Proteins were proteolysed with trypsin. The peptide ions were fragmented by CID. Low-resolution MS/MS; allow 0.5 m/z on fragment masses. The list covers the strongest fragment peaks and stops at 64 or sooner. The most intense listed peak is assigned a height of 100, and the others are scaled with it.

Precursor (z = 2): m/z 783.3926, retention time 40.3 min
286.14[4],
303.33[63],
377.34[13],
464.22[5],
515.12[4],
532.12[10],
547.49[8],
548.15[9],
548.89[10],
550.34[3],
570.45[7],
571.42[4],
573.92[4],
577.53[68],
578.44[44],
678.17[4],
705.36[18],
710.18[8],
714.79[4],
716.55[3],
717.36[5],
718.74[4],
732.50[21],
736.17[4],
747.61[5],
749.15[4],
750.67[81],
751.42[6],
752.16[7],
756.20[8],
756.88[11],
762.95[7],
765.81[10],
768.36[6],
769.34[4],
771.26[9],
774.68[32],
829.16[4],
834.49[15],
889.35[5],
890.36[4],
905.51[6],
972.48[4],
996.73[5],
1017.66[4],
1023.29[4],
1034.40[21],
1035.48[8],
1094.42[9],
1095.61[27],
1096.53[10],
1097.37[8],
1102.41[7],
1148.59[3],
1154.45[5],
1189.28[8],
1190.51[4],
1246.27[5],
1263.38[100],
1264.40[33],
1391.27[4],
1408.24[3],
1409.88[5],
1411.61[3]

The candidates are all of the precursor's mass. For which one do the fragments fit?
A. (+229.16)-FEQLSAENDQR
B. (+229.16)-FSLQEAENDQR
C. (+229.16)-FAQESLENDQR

Pick B, (+229.16)-FSLQEAENDQR. Matching b and y ions: 12 for A, 15 for B and 11 for C.

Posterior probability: 0.99
Fragment ions:
- y2-NH3, 286.14
- y2, 303.33
- b1, 377.34
- b2, 464.22
- y4-NH3, 515.12
- y4, 532.12
- b3, 577.53
- b4, 705.36
- y6, 732.50
- precursor-H2O++, 774.68
- b5, 834.49
- b6, 905.51
- y8-NH3, 972.48
- b7, 1034.40
- b7 isotope, 1035.48
- y9, 1102.41
- b8, 1148.59
- b9, 1263.38
- b9 isotope, 1264.40